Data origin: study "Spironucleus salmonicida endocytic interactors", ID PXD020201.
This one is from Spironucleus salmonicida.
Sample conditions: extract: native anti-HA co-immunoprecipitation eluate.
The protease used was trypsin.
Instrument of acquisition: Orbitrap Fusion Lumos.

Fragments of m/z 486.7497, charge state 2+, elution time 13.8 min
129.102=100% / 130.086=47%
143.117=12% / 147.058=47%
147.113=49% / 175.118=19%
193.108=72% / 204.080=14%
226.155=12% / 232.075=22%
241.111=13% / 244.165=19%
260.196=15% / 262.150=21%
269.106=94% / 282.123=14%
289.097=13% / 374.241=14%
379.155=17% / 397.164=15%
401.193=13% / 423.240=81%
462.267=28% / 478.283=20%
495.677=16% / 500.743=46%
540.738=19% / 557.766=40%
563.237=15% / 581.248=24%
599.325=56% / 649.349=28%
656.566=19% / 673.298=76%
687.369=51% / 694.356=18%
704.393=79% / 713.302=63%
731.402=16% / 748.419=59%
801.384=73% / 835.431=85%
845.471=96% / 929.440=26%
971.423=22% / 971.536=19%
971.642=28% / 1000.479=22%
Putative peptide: HMQTTNLK - very strong
Calculated mass: 971.4859 Da
Intensity explained: 38%
Source protein: Beta adaptin (SS50377_16525, V6LGQ5)
Species: Spironucleus salmonicida
Observed mass: 971.485 Da
Order taken from the database: none
Annotated peaks: 129.102 [y1-H2O], 130.086 [y1-NH3], 147.113 [y1], 241.111 [a2], 260.196 [y2], 269.106 [b2], 374.241 [y3], 379.155 [b3-H2O], 397.164 [b3], 581.248 [b5-H2O], 687.369 [y6-NH3], 704.393 [y6], 713.302 [b6], 835.431 [y7]